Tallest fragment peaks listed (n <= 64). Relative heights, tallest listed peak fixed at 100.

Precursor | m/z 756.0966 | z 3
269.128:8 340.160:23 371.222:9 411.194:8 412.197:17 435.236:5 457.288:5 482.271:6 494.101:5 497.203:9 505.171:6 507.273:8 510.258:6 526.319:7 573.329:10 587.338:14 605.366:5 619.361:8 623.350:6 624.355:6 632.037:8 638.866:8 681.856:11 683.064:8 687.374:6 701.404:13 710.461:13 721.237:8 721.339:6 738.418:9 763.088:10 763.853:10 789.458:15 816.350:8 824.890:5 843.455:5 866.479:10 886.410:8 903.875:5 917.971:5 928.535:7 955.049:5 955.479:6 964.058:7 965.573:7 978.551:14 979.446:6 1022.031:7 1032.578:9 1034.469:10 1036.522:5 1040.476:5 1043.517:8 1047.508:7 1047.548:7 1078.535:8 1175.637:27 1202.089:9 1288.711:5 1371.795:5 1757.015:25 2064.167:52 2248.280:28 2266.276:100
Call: TTHAVLLEIIKEEGLLAPYR
Probability correct: 0.99
Competing matches: none in contention
Mods: none
Theoretical neutral mass: 2265.2733 Da
Mass error: -2.3 ppm
Bond coverage: 12 of 19
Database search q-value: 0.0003
Protein's organism: Mus musculus
Assigned peaks:
269.128 8 none
340.160 23 b3
371.222 9 none
411.194 8 b4
412.197 17 none
435.236 5 y3
457.288 5 none
482.271 6 a5
494.101 5 none
497.203 9 none
505.171 6 none
507.273 8 none
510.258 6 b5
526.319 7 none
573.329 10 none
587.338 14 none
605.366 5 none
619.361 8 y5
623.350 6 b6
624.355 6 none
632.037 8 none
638.866 8 none
681.856 11 none
683.064 8 none
687.374 6 none
701.404 13 y12++
710.461 13 none
721.237 8 none
721.339 6 none
738.418 9 none
763.088 10 none
763.853 10 none
789.458 15 y7
816.350 8 none
824.890 5 none
843.455 5 none
866.479 10 none
886.410 8 none
903.875 5 none
917.971 5 none
928.535 7 y16++
955.049 5 y17-H2O++
955.479 6 none
964.058 7 y17++
965.573 7 none
978.551 14 b9
979.446 6 none
1022.031 7 none
1032.578 9 y18++
1034.469 10 none
1036.522 5 none
1040.476 5 none
1043.517 8 none
1047.508 7 none
1047.548 7 y9
1078.535 8 none
1175.637 27 y10
1202.089 9 none
1288.711 5 y11
1371.795 5 none
1757.015 25 y15
2064.167 52 y18
2248.280 28 none
2266.276 100 p

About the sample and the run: Species of origin: Mus musculus. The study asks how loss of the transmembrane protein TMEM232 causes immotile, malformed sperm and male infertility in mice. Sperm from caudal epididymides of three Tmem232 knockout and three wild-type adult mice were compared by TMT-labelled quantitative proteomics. Sample conditions: material: sperm from caudal epididymis; time: 8 weeks old; multiplexed genotypes: Tmem232 knockout and wild type. Enzyme used for proteolysis: trypsin. The peptides were measured on timsTOF Pro. Fragments with a clear isotope pattern were recalculated as singly charged ions.